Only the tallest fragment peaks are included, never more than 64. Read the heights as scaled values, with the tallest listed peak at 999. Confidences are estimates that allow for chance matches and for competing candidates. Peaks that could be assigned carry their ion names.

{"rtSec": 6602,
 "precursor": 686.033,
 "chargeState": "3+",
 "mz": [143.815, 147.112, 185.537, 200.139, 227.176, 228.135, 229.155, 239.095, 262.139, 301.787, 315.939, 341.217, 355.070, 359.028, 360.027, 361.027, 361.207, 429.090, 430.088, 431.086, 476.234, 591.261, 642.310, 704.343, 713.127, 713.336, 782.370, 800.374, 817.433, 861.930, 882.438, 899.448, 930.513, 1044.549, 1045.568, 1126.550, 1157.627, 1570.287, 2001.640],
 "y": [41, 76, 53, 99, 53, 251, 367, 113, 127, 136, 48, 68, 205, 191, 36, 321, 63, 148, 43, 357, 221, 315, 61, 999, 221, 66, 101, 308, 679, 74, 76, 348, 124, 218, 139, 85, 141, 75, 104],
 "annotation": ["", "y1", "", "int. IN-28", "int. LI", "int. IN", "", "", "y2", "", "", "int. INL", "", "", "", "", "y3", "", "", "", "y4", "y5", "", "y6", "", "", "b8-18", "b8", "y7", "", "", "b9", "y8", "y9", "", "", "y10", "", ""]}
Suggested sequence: EKGGDLEAVINLILDDVDK, very strong
From protein: UBA domain-containing protein (SMACR_07551, A0A8S8ZZB0); Residues: 29-47; Organism: Sordaria macrospora; Precursor neutral mass: 2055.077 Da

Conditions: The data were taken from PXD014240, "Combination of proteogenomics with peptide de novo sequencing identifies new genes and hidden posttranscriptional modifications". The specimen is from Sordaria macrospora. Sample conditions: strain: R19027 (wild type); genotype: wild type; genome: PRJNA391581; material: mycelium; time: 7 days; medium: BMM liquid medium; method: trypsin digestion, pH 8. Protein digestion was performed with trypsin.